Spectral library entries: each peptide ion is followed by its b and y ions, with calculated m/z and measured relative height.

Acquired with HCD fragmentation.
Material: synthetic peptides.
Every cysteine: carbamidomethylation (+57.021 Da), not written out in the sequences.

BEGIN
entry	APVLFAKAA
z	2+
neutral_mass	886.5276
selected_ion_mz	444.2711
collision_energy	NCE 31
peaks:
161.092, 210 <y2>; 169.097, 999 <b2>; 268.166, 370 <b3>; 289.187, 529 <y3>; 360.224, 569 <y4>
364.229, 120 <b7 2+>; 381.250, 160 <b4>; 399.747, 30 <b8 2+>; 408.753, 470 <y8 2+>; 507.293, 559 <y5>
528.318, 130 <b5>; 599.355, 40 <b6>; 620.377, 779 <y6>; 719.445, 330 <y7>; 727.450, 60 <b7>
816.498, 70 <y8>
END

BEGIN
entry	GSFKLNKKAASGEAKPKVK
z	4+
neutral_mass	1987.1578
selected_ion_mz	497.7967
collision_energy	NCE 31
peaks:
145.061, 106 <b2>; 147.113, 288 <y1>; 236.168, 106 <y4 2+>; 246.181, 121 <y2>; 300.216, 45 <y5 2+>
335.734, 303 <y6 2+>; 374.276, 30 <y3>; 405.247, 136 <y12 3+>; 420.224, 30 <b4>; 428.766, 30 <y8 2+>
440.242, 30 <b13 3+>; 447.945, 30 <y13 3+>; 452.274, 242 <b8 2+>; 471.329, 999 <y4>; 472.282, 91 <y9 2+>
485.960, 45 <y14 3+>; 487.793, 121 <b9 2+>; 506.619, 30 <b15 3+>; 507.801, 151 <y10 2+>; 523.311, 91 <b10 2+>
523.654, 166 <y15 3+>; 533.308, 151 <b5>; 543.319, 484 <y11 2+>; 566.353, 242 <y16 3+>; 566.827, 45 <b11 2+>
581.669, 76 <b17 3+>; 595.338, 76 <b12 2+>; 599.424, 45 <y5>; 607.367, 166 <y12 2+>; 614.691, 212 <b18 3+>
615.375, 288 <y17 3+>; 647.351, 91 <b6>; 659.859, 363 <b13 2+>; 670.461, 76 <y6>; 671.414, 15 <y13 2+>
695.378, 303 <b14 2+>; 728.436, 30 <y14 2+>; 759.425, 61 <b15 2+>; 775.446, 76 <b7>; 784.978, 45 <y15 2+>
856.525, 30 <y8>; 943.557, 30 <y9>
END

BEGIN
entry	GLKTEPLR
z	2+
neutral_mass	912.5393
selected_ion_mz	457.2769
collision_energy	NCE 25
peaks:
171.113, 50 <b2>; 175.119, 70 <y1>; 299.208, 50 <b3>; 372.224, 719 <y6 2+>; 385.256, 210 <y3>
400.255, 70 <b4>; 428.766, 50 <y7 2+>; 514.298, 200 <y4>; 529.298, 70 <b5>; 615.346, 999 <y5>
739.435, 20 <b7>; 743.441, 270 <y6>
END

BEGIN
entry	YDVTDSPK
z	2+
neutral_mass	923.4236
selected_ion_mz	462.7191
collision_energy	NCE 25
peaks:
147.113, 20 <y1>; 244.166, 100 <y2>; 279.098, 689 <b2>; 323.674, 30 <y6 2+>; 331.198, 100 <y3>
378.166, 70 <b3>; 446.225, 110 <y4>; 479.214, 20 <b4>; 547.272, 559 <y5>; 646.341, 999 <y6>
761.368, 599 <y7>
END

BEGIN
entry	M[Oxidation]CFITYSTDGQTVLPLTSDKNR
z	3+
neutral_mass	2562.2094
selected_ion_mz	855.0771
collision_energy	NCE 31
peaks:
175.119, 90 <y1>; 308.073, 310 <b2>; 417.257, 90 <y3>; 455.142, 340 <b3>; 465.754, 140 <y8 2+>
522.296, 50 <y9 2+>; 568.226, 110 <b4>; 619.316, 60 <y5>; 669.273, 30 <b5>; 714.894, 50 <y13 2+>
720.363, 90 <y6>; 772.407, 30 <y14 2+>; 832.337, 40 <b6>; 866.447, 80 <y16 2+>; 930.500, 999 <y8>
947.979, 80 <y17 2+>; 998.503, 210 <y18 2+>; 1043.584, 280 <y9>; 1055.045, 100 <y19 2+>; 1128.579, 80 <y20 2+>
1135.443, 30 <b9>; 1142.653, 100 <y10>; 1243.700, 100 <y11>; 1428.781, 60 <y13>
END